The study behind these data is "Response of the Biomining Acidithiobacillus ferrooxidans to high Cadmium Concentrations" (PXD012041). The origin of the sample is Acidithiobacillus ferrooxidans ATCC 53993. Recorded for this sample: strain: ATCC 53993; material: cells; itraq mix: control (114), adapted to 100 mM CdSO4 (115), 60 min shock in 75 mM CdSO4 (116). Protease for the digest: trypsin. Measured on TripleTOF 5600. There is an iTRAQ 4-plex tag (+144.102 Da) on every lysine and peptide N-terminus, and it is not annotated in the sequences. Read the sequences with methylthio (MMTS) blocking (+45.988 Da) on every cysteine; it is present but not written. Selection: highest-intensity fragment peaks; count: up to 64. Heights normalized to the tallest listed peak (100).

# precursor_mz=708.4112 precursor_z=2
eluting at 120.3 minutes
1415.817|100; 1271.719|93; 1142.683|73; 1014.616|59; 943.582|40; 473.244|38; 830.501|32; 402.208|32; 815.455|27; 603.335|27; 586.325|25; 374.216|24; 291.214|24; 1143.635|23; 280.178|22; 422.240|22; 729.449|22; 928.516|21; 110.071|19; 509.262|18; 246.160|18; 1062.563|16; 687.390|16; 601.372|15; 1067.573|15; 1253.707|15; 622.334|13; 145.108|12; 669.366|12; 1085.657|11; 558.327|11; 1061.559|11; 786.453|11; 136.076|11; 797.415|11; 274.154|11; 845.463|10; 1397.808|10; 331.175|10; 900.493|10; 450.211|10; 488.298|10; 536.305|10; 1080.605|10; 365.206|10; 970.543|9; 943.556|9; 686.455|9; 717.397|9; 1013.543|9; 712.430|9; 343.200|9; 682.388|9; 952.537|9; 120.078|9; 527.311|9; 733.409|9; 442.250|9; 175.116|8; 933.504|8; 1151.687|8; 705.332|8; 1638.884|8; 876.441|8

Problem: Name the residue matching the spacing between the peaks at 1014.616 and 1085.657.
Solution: The spacing comes out at 71.041. That corresponds to alanine (A), residue mass 71.037.

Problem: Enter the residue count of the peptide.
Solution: 12 amino acid residues.

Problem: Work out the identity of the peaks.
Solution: 175.116 -> y1 +R | 729.449 -> y6 | 830.501 -> y7 +T | 943.582 -> y8 +L | 1014.616 -> y9 +A | 1085.657 -> y10 +A | 1142.683 -> y11 +G | 274.154 -> b1 +E | 331.175 -> b2 +G | 402.208 -> b3 +A | 473.244 -> b4 +A | 586.325 -> b5 +L | 687.390 -> b6 +T | 928.516 -> b8 +QL | 712.430 -> y6-NH3 | 669.366 -> b6-H2O | 797.415 -> b7-H2O | 246.160 -> a1 | 374.216 -> a3 | 1415.817 -> parent | 145.108 -> whole tag

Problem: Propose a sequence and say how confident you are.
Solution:
1) EGAALTQLLLSR: confident

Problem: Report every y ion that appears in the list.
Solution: y1, y6, y7, y8, y9, y10 and y11.

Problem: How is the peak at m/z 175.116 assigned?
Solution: The annotation at m/z 175.116 is y1, which stands for the last residue (R), charge 1+.

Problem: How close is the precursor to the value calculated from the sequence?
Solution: m/z (calc) = 708.4206; error = -13.2 ppm.

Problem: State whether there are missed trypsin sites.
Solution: Count: 0.